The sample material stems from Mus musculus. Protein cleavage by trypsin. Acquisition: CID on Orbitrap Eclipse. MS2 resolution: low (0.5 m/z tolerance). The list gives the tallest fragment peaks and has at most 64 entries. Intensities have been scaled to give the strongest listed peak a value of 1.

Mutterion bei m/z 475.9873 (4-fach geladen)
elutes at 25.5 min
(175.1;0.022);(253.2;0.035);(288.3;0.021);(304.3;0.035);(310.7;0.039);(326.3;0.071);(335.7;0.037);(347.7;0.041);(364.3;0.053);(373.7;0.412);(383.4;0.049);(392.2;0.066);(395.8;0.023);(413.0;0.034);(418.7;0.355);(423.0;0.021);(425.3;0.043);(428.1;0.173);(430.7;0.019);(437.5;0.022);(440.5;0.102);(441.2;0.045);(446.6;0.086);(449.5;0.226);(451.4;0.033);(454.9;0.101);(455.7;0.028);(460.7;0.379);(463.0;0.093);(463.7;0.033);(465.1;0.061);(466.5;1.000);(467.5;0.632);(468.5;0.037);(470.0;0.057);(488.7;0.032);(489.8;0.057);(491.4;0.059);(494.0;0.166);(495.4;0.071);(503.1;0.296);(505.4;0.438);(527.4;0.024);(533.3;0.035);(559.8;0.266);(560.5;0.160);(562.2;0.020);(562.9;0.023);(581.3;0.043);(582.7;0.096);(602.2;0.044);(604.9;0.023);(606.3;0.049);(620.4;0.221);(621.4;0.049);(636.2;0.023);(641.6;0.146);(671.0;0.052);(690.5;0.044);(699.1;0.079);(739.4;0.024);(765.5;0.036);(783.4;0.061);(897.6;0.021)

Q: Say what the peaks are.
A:
y_1+: 175.1
y_2+: 304.3
y_4+: 505.4
y_5+: 620.4
y_6+: 783.4
y_6++: 392.2
y_7+: 897.6
y_7++: 449.5
y_11+++: 463.0
b_5++: 446.6
b_6++: 503.1
b_7++: 559.8
b_7+++: 373.7
b_8++: 641.6
b_8+++: 428.1
b_9++: 699.1
b_9+++: 466.5
y_7-H2O++: 440.5
b_6-H2O++: 494.0
y_5+ isotope: 621.4

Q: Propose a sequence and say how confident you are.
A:
1. (tmtpro)-NPHHTLNYDSNER (confidence 0.99)

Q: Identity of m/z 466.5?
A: You are looking at b_9+++ at m/z 466.5, which corresponds to the first 9 residues (NPHHTLNYD), charge 3+.

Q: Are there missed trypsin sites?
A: No missed cleavages.

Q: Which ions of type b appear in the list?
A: b5, b6, b7, b8 and b9.